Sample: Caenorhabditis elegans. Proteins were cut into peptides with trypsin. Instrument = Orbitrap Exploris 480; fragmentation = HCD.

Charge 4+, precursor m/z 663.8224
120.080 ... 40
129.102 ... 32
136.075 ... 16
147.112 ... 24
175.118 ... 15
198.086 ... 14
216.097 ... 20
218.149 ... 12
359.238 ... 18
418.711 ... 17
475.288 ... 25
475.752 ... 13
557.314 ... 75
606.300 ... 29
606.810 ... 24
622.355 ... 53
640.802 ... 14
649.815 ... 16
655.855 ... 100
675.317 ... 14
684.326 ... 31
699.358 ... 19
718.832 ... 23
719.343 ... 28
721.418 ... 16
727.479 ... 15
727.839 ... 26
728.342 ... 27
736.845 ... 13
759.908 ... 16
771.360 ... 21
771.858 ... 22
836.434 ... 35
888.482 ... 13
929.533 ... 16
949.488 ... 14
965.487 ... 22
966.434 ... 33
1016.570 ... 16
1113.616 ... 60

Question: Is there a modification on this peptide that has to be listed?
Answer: None to report.

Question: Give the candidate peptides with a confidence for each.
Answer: RYELHHIFDSSSSQEDVFGTVAK, probability 99%

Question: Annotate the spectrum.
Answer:
  147.112 y1+
  218.149 y2+
  475.288 y5+
  622.355 y6+
  721.418 y7+
  965.487 y9+
  699.358 b5+
  418.711 b6++
  949.488 b7+
  606.300 b9++
  649.815 b10++
  736.845 b12++
  966.434 b16++
  129.102 y1-H2O+
  640.802 b10-H2O++
  684.326 b11-H2O++
  727.839 b12-H2O++
  728.342 b12-NH3++
  771.360 b13-H2O++
  771.858 b13-NH3++
  198.086 internal SQ-H2O
  216.097 internal SQ
  120.080 imm F
  136.075 imm Y

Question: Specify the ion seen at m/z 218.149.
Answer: It is y2+ at m/z 218.149: the last 2 residues (AK), charge 1+.

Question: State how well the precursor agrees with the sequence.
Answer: theoretical_mz=663.8227; error=-0.4 ppm.

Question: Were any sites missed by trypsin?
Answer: Number missed: 1, directly after R1.